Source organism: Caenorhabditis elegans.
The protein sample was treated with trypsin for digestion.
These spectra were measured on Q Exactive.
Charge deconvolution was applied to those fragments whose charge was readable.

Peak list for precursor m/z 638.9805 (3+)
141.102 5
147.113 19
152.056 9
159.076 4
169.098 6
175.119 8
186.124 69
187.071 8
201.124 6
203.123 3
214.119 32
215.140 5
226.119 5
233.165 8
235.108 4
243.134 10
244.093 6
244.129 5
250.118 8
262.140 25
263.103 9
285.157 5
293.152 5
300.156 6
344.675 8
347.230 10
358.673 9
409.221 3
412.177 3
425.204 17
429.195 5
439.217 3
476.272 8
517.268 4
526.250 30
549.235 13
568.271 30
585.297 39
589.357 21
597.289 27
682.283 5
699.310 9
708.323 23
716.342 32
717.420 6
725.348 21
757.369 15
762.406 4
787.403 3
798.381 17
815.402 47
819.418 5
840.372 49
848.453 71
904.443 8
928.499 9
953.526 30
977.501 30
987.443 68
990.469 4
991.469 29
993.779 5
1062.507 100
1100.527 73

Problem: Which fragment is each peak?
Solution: y1 +K at 147.11; y2 +D at 262.14; y3 +Y at 425.20; y4 +T at 526.25; y5 +A at 597.29; y6 +Q at 725.35; y7 +D at 840.37; y8 +F at 987.44; y9 +L at 1100.53; b2 +DK at 244.13; b5 +LNN at 585.30; b5++ at 293.15; b6 +M at 716.34; b6++ at 358.67; b7 +V at 815.40; b8 +L at 928.50; y6-NH3 at 708.32; y7-NH3++ at 412.18; b2-H2O at 226.12; b5-NH3 at 568.27; b6-NH3 at 699.31; b7-NH3 at 798.38; internal FD-CO at 235.11; internal DQ at 244.09; internal FD at 263.10

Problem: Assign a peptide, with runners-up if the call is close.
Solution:
1. DKLNNMVLFDQATYDK	very high

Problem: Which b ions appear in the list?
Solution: b2, b5, b6, b7 and b8.